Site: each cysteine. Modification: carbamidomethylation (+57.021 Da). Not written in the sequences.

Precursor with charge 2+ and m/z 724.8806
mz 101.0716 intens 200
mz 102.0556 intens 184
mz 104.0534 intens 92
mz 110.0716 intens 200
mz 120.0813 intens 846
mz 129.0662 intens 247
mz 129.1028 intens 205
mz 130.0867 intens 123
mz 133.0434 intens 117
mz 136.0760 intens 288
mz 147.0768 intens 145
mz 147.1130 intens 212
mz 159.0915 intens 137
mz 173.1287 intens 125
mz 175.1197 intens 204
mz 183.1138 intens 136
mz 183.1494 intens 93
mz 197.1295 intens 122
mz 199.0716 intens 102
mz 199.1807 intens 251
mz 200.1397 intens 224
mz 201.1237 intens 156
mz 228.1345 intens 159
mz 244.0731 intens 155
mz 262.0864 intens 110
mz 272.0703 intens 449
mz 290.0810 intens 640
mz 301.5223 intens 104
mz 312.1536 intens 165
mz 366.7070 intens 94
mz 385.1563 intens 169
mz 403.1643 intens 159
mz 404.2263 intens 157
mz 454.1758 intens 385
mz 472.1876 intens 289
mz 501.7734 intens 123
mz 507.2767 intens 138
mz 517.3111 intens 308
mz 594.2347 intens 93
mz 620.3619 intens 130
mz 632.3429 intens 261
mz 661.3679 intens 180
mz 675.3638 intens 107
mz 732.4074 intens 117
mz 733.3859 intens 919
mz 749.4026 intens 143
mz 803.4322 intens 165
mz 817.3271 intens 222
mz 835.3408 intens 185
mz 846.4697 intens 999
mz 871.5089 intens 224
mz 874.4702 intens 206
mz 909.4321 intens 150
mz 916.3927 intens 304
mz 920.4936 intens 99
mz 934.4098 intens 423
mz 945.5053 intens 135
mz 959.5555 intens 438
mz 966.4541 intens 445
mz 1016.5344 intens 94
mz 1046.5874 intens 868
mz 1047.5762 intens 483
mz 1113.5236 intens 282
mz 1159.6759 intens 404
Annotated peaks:
y1 +R	175.1197
y3 +TQ	404.2263
y4 +L	517.3111
y5 +D	632.3429
y6 +T	733.3859
y7 +L	846.4697
y8 +L	959.5555
y9 +S	1046.5874
y10 +L	1159.6759
b2 +EC	290.0810
b3 +L	403.1643
b2-H2O	272.0703
b3-H2O	385.1563
b4-H2O	472.1876
a1	102.0556
a2	262.0864
int(LS-CO)	173.1287
int(LS-H2O)	183.1138
int(LS)	201.1237
imm(Q)	101.0716
imm(C(cam))	133.0434
Candidates: {"ECLSLLTDLTQR": 0.90}
Modifications: only the fixed ones; Calculated monoisotopic mass: 1447.7341 Da; Share of listed intensity explained: 45%; Backbone bonds with an ion: 9 of 11; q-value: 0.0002; Protein's organism: Gallus gallus; Order not fixed by the main ion series: E1-C2, T10-Q11

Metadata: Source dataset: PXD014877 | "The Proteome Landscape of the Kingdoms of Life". Experimental condition: organism: Gallus gallus; fraction: high-pH fraction 7. Digestion was done with trypsin. The instrument in this experiment was Q Exactive; ions were fragmented by HCD.